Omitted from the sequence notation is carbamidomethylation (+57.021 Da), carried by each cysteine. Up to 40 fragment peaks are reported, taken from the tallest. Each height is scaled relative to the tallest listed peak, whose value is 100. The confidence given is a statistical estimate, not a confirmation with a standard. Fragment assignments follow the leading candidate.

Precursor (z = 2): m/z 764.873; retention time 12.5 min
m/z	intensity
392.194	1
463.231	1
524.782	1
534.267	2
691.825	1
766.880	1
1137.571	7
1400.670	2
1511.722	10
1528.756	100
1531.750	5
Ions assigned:
392.194,y3
463.231,y4
1137.571,b11
691.825,b13^2+
1528.756,prec
Sequences that fit:
1. RAMVGNNVSHAMNK 60%
Precursor neutral mass: 1527.731 Da

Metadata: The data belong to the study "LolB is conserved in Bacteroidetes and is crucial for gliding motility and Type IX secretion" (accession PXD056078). Taxonomy: Flavobacterium johnsoniae. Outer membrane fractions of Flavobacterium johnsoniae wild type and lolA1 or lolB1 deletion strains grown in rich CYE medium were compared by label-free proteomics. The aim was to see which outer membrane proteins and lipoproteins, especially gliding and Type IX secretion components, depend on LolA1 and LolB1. The peptides come from proteins digested with trypsin. Source instrument: timsTOF Pro.